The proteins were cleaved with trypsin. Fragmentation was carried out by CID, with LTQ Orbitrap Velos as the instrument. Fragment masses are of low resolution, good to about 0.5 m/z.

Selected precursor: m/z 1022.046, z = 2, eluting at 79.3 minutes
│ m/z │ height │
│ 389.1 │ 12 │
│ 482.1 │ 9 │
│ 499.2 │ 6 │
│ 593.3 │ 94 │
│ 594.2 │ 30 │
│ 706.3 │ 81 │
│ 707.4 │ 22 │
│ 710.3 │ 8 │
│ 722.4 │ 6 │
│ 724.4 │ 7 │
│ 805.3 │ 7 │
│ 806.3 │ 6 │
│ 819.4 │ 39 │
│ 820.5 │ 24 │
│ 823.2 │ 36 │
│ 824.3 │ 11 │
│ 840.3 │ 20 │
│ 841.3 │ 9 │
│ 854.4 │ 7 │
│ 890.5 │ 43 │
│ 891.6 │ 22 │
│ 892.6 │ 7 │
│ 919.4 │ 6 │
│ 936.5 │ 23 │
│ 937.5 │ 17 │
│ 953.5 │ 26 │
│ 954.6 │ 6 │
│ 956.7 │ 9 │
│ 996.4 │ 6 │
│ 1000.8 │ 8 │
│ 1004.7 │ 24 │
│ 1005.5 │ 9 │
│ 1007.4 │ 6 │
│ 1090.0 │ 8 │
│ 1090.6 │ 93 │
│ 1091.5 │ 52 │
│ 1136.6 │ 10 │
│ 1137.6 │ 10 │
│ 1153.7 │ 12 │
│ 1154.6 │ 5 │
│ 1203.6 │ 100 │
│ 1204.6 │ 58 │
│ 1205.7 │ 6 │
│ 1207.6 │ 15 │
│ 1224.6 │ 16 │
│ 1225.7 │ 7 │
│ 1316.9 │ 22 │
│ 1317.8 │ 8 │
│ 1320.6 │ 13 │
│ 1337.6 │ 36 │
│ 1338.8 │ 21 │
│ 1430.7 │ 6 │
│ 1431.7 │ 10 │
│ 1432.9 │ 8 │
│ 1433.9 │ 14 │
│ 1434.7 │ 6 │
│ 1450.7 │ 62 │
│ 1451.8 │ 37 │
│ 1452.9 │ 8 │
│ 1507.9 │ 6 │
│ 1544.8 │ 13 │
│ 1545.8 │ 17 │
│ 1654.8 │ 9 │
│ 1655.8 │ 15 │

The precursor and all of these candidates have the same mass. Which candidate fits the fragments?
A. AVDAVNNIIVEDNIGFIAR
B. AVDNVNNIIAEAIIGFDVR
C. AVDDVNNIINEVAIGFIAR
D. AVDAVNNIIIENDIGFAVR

B fits best.

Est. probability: 99%
Matched peaks: 1203.6: y11+; 593.3: y5+; 1090.6: y10+; 706.3: y6+; 1450.7: b14+; 1204.6: y11+ 13C; 1091.5: y10+ 13C; 890.5: y8+; 819.4: y7+; 1451.8: b14+ 13C; 1337.6: b13+; 594.2: y5+ 13C; 953.5: b9+; 820.5: y7+ 13C; 936.5: b9-NH3+; 891.6: y8+ 13C; 707.4: y6+ 13C; 1338.8: b13+ 13C; 840.3: b8+; 937.5: b9-NH3+ 13C; 1224.6: b12+; 1207.6: b12-NH3+; 1320.6: b13-NH3+; 1544.8: y14+; 1153.7: b11+; 389.1: y3+; 1136.6: b11-NH3+; 841.3: b8+ 13C; 482.1: b5-NH3+; 1654.8: b16+; 710.3: b7-NH3+; 1225.7: b12+ 13C; 1430.7: y13+; 1507.9: b15+; 954.6: b9+ 13C; 1007.4: b10-NH3+; 499.2: b5+; 1154.6: b11+ 13C